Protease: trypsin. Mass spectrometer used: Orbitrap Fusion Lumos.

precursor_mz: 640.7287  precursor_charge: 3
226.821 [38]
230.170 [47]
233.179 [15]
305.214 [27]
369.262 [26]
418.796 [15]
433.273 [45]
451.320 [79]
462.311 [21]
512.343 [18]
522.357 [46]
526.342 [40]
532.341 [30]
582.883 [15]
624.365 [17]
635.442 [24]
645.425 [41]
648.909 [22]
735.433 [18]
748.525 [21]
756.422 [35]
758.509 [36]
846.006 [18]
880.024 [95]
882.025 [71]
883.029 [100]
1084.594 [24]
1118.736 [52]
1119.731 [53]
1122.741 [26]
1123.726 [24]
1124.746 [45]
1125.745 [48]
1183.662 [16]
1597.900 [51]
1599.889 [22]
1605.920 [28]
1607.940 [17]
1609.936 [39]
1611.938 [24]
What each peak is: 451.320 y1 | 756.422 y3 | 1084.594 y6 | 1183.662 y7 | 369.262 b1++ | 418.796 b2++ | 462.311 b3++ | 526.342 b4++ | 582.883 b5++ | 735.433 b7++ | 624.365 y2-NH3 | 305.214 cleaved tag
Peptide call: [+304.2071]-K[+304.2071]VSQLDW[+3.9949]K[+304.2071]
Confidence: 90%
Calculated monoisotopic mass: 1919.1662 Da; Precursor error: -1.0 ppm; Share of listed intensity explained: 23%; Bond coverage: 6 of 7; Observed mass: 1919.164 Da